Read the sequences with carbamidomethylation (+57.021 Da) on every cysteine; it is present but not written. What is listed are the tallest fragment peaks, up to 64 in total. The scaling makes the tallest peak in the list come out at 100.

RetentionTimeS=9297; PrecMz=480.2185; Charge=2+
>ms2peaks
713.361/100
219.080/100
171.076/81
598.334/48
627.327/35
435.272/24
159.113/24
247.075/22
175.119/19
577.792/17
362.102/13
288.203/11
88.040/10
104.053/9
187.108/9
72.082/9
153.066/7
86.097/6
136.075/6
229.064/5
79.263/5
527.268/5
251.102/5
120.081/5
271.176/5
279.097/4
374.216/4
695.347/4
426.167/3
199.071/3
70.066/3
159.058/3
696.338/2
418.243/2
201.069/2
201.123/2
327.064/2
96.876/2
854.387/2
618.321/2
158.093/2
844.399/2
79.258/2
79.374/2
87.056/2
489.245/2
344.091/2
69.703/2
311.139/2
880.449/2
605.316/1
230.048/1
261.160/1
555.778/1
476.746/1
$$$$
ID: DMDYFLR
Posterior probability: 0.99
Mods: none | Chemical formula: C43H62N10O13S | Precursor error: +0.6 ppm | Explained intensity: 64% | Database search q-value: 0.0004 | Measured neutral mass: 958.422 Da | Order not shown by the fragments: none
Interpreted peaks: 713.361 -> y5, 219.080 -> a2, 598.334 -> y4, 435.272 -> y3, 247.075 -> b2, 175.119 -> y1, 362.102 -> b3, 288.203 -> y2, 88.040 -> a1, 104.053 -> imm M, 86.097 -> imm L/I, 136.075 -> imm Y, 229.064 -> b2-H2O, 251.102 -> internal DY-CO, 120.081 -> imm F, 271.176 -> y2-NH3, 279.097 -> internal DY, 695.347 -> y5-H2O, 426.167 -> internal DYF, 696.338 -> y5-NH3, 418.243 -> y3-NH3, 158.093 -> y1-NH3, 844.399 -> y6, 344.091 -> b3-H2O, 311.139 -> internal YF, 261.160 -> internal FL

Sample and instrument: Sample conditions: organism: Synechococcus; treatment: cyanophage infection. The proteins underwent trypsin digestion. Spectra were acquired by HCD fragmentation; the instrument was Q Exactive.